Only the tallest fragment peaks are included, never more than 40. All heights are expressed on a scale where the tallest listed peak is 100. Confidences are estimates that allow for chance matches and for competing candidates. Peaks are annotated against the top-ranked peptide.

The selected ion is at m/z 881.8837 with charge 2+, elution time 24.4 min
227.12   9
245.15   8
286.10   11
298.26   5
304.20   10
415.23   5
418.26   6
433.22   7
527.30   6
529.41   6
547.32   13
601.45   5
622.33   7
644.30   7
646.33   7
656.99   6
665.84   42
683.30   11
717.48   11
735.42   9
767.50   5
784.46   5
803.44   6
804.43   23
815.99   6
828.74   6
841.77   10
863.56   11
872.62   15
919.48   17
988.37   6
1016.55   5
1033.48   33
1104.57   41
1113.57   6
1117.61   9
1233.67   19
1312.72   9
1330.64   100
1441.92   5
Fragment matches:
- 418.26: y4
- 547.32: y5 +E
- 646.33: y6 +V
- 717.48: y7 +A
- 804.43: y8 +S
- 919.48: y9 +D
- 1033.48: y10 +N
- 1104.57: y11 +A
- 1233.67: y12 +E
- 1330.64: y13 +P
- 665.84: y13^2
- 304.20: b3 +STD
- 433.22: b4 +E
- 1117.61: b11
- 529.41: y5-H2O
- 1016.55: y10-NH3
- 1312.72: y13-H2O
- 656.99: y13-H2O^2
- 286.10: b3-H2O
- 415.23: b4-H2O
Top hit: STDEPEANDSAVEEAAK (confidence 99%)
Chemical formula: C70H111N19O34
Intensity explained: 72%
Bonds covered: 11 of 16
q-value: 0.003
Measured neutral mass: 1761.753 Da
Specificity: one end was not made by the enzyme
Residues the ladder does not order: S1-D3, E14-K17

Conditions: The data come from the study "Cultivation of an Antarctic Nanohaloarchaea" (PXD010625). Recorded for this sample: run type: fraction series; organism: Candidatus Nanohaloarchaeum antarcticus with Halorubrum lacusprofundi (enrichment co-culture); material: cells (whole cell protein extract); extract: SDS-PAGE gel slice, in-gel trypsin digest; fraction: gel slice below 52 kDa. The protein sample was treated with trypsin for digestion. The peptides were measured on Orbitrap Fusion Lumos. Fragment tolerance: 0.5 m/z.